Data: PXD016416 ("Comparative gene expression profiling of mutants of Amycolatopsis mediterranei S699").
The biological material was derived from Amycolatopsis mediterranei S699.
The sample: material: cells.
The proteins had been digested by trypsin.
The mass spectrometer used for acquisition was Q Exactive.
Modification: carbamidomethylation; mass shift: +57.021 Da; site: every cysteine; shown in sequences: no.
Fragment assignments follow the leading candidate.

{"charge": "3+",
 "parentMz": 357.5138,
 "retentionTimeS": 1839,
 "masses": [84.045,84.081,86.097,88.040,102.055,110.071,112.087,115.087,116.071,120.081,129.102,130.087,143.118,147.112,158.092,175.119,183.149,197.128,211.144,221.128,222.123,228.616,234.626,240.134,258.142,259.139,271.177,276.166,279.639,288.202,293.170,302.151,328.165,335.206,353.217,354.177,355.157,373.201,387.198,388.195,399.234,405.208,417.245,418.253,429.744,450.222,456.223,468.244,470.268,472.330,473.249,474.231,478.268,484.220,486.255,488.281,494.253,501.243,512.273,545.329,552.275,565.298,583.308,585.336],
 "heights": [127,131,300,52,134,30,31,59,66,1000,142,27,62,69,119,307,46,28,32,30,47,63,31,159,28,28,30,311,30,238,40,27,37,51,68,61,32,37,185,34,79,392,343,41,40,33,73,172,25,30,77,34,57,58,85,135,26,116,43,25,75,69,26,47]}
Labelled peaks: 175.119 -> y1 +R, 276.166 -> y2 +T, 405.208 -> y3 +E, 552.275 -> y4 +F, 258.142 -> b2 +EK, 158.092 -> y1-NH3, 259.139 -> y2-NH3, 387.198 -> y3-H2O, 240.134 -> b2-H2O, 354.177 -> b3-H2O, 355.157 -> b3-NH3, 501.243 -> b4-H2O, 102.055 -> a1, 84.045 -> imm E-H2O, 84.081 -> imm K-NH3, 112.087 -> imm R-NH3, 120.081 -> imm F
Best candidate: EKNFFETR - high
Formula: C48H71N13O15; Calculated mass: 1069.5193 Da; Mass error: +0.3 ppm; Matched intensity: 50%; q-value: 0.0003; Source protein: Ribonucleoside-diphosphate reductase subunit beta (RAM_14630, A0A9R0U860)
Probable co-eluting peptide: EKLDPAELR (3+, m/z 357.53): 288.202 -> y2, 417.245 -> y3, 486.255 -> b4, 488.281 -> y4, 583.308 -> b5, 585.336 -> y5